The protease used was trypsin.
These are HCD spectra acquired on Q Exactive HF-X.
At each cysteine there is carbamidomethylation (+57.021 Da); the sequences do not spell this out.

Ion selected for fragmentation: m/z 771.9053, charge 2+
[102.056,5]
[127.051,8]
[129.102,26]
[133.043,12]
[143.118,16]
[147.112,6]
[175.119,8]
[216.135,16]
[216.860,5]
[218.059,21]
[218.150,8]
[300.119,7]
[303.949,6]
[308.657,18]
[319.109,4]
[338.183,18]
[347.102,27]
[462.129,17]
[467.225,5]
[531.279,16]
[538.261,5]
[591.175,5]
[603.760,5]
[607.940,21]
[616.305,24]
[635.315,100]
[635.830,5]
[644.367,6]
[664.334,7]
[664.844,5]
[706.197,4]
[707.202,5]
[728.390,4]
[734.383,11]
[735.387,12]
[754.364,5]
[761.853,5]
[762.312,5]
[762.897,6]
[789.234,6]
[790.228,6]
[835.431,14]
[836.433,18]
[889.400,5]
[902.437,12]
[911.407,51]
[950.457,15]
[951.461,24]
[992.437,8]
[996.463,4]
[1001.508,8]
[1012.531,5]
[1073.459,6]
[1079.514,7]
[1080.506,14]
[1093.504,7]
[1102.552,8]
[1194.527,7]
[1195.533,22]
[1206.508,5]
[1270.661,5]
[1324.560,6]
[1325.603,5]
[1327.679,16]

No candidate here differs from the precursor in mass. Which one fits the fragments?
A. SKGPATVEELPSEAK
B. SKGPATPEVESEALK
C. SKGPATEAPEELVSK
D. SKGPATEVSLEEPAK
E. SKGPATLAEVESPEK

A: SKGPATVEELPSEAK.

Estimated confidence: 99%
Assignments: 102.056 imm. E, 129.102 y(1)-H2O+, 147.112 y(1)+, 216.135 b(2)+, 218.150 y(2)+, 531.279 y(5)+, 635.830 y(12)++, 644.367 y(6)+, 664.334 y(13)++, 728.390 y(14)++, 762.897 p-H2O++, 902.437 y(8)+, 1001.508 y(9)+, 1012.531 b(10)+, 1102.552 y(10)+, 1270.661 y(12)+, 1327.679 y(13)+
Probable co-eluting peptide: CGEDEDTVPAEYR [z=2] - 175.119 y(1)+, 218.059 b(2)+, 338.183 y(2)+, 347.102 b(3)+, 462.129 b(4)+, 467.225 y(3)+, 538.261 y(4)+, 591.175 b(5)+, 635.315 y(5)+, 706.197 b(6)+, 734.383 y(6)+, 835.431 y(7)+, 950.457 y(8)+, 1194.527 y(10)+